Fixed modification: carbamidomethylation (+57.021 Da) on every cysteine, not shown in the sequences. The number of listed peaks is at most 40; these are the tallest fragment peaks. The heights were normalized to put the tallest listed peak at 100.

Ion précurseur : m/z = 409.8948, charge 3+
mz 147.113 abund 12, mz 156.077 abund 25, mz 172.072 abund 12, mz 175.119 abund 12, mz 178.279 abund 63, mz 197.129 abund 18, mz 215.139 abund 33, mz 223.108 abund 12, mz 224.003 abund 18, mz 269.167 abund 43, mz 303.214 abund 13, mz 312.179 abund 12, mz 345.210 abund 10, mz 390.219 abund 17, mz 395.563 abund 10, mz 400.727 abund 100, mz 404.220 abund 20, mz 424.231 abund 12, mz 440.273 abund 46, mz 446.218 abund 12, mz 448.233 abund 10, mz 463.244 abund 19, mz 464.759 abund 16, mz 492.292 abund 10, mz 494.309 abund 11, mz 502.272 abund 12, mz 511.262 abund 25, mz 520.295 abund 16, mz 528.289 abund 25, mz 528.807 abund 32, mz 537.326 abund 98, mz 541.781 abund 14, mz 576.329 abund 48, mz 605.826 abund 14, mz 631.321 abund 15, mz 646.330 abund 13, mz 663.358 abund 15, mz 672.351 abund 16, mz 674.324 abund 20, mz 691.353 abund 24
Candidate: (carb)-QIRSYPHRK
Chance of being right: 0.90
Mods: carbamylation on the N-terminus; Theoretical neutral mass: 1226.6632 Da; Precursor error: -0.5 ppm; Bonds covered: 6 of 8; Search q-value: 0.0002; From protein: Guanine nucleotide exchange protein SMCR8 (SMCR8, Q8TEV9); Precursor neutral mass: 1226.663 Da; Order taken from the database: I2-S4
Fragment ions: y_1 at 147.11, y_2 at 303.21, y_3 at 440.27, y_4 at 537.33, y_4^2+ at 269.17, y_8^2+ at 528.81, b_1 at 172.07, b_4 at 528.29, b_5 at 691.35, y_4-17 at 520.30, b_3-17 at 424.23, b_4-17 at 511.26, b_5-17 at 674.32, a_5 at 663.36, precursor-17^3+ at 404.22

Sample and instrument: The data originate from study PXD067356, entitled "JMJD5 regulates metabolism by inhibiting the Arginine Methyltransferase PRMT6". Species in the dataset: Homo sapiens and Mus musculus. The sample: genotype: JMJD5 wild type. Protein digestion was performed with trypsin. Tandem mass spectra were obtained on Orbitrap Fusion Lumos by means of HCD fragmentation.